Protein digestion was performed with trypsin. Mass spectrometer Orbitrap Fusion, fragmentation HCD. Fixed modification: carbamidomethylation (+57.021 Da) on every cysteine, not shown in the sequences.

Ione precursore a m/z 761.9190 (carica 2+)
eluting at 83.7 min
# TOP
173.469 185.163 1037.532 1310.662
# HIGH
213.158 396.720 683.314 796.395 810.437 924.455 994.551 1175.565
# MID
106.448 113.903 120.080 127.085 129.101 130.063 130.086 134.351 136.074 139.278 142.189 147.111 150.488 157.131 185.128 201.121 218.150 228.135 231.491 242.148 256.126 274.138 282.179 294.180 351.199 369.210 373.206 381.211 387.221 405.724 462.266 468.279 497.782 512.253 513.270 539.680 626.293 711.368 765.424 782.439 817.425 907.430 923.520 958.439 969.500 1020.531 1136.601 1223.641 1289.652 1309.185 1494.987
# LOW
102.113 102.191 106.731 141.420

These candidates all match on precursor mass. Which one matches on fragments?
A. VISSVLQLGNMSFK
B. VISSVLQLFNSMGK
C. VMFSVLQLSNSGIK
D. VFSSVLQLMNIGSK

The answer is VISSVLQLGNMSFK, option A.

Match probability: 99%
Labelled peaks:
imm(F): 120.080
y1-H2O: 129.101
y1-NH3: 130.086
y1: 147.111
a2: 185.163
internal IS: 201.121
b2: 213.158
internal LQ: 242.148
internal SSV-H2O: 256.126
internal SSV: 274.138
b3-H2O: 282.179
y2: 294.180
b4-H2O: 369.210
y3: 381.211
b4: 387.221
b5-H2O: 468.279
y4: 512.253
y5: 626.293
y6: 683.314
y7: 796.395
y8-NH3: 907.430
y8: 924.455
b10-NH3: 994.551
y9: 1037.532
y10: 1136.601
y11: 1223.641
y12: 1310.662
Probably mixed in: RAEGVPTVIAIGSDVDEEILAK (3+), giving y2 218.150, b7 711.368, b8 810.437, y7 817.425, b9 923.520, y11 1175.565